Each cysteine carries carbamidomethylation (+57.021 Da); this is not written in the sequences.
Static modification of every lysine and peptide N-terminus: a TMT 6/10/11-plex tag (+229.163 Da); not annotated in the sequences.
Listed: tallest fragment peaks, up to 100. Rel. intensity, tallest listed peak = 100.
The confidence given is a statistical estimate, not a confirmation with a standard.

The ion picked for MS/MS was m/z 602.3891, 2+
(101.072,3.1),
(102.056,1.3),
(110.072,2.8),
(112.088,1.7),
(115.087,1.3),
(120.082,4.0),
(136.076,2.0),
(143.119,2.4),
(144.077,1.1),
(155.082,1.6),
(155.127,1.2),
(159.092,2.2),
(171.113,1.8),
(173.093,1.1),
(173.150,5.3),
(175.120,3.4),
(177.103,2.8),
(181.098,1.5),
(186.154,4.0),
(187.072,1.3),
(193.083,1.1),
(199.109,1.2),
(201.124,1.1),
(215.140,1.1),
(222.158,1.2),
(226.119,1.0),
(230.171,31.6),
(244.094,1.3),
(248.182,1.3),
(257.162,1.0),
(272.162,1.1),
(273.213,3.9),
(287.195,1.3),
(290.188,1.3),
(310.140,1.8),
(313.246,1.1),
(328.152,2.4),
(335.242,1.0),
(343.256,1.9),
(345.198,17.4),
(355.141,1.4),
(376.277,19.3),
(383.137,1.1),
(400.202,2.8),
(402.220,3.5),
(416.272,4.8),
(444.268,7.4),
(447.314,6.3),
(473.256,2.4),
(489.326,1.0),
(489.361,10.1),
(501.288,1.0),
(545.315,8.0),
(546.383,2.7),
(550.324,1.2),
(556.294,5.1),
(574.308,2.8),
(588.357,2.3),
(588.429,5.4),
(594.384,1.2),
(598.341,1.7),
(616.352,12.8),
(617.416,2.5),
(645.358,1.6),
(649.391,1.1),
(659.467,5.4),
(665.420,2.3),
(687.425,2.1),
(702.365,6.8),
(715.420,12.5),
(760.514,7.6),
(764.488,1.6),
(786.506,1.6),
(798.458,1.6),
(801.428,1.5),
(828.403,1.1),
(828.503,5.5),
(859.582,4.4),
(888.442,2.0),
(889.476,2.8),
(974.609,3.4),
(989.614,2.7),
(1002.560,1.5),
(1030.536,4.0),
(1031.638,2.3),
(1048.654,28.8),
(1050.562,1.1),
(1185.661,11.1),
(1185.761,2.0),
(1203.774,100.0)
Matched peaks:
376.28: y1
489.36: y2
588.43: y3
659.47: y4
760.51: y5
859.58: y6
345.20: b1
444.27: b2
545.32: b3
616.35: b4
715.42: b5
828.50: b6
598.34: b4-H2O
416.27: a2
588.36: a4
687.43: a5
1203.77: parent
272.16: int(VTA)
230.17: cleaved tag
Candidates:
#1 DVTAVLK (99%)
Mods: only the fixed ones
Elemental formula: C49[13C]8H100N10[15N]2O15
Mass error: -0.3 ppm
Cleavages seen: 6 of 6
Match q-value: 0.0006
Species: Cupriavidus necator
Specificity: one end was not made by the enzyme
Order not fixed by the main ion series: none

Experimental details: Species of origin: Cupriavidus necator H16. Sample details: strain: H16; material: cells. Digest: trypsin. Note that the instrument was Q Exactive. Multiply charged fragments may be listed at their singly charged m/z, since the data were charge-deconvoluted.